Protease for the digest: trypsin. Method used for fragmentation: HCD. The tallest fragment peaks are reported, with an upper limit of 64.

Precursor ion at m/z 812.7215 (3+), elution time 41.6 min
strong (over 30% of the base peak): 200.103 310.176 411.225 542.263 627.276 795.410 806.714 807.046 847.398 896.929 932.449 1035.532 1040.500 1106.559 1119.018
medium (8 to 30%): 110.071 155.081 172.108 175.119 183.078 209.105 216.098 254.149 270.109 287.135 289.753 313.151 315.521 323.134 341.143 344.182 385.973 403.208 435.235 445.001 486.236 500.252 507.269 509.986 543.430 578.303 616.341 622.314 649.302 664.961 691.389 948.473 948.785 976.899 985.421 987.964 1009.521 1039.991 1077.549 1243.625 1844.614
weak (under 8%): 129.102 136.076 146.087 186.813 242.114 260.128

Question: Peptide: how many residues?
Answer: Residue count: 24.

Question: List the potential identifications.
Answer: QASASQAVGETYHASGAELAGFQR [confident, 99%]

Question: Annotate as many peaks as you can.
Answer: 110.071 is imm. H | 136.076 is imm. Y | 172.108 is a2+ | 175.119 is y1+ | 183.078 is b2-NH3+ | 200.103 is b2+ | 209.105 is internal-HA | 216.098 is internal-SQ | 270.109 is b3-NH3+ | 287.135 is b3+ | 341.143 is b4-NH3+ | 507.269 is y4+ | 578.303 is y5+ | 622.314 is y12++ | 627.276 is b7-NH3+ | 691.389 is y6+ | 806.714 is prec-H2O+++ | 807.046 is prec-NH3+++ | 847.398 is y16++ | 896.929 is y17++ | 932.449 is y18++ | 948.473 is y9+ | 987.964 is y19-NH3++ | 1035.532 is y10+ | 1039.991 is y20++ | 1040.500 is y20++ isotope | 1106.559 is y11+ | 1119.018 is y22++ | 1243.625 is y12+

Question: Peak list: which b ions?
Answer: b2 and b3.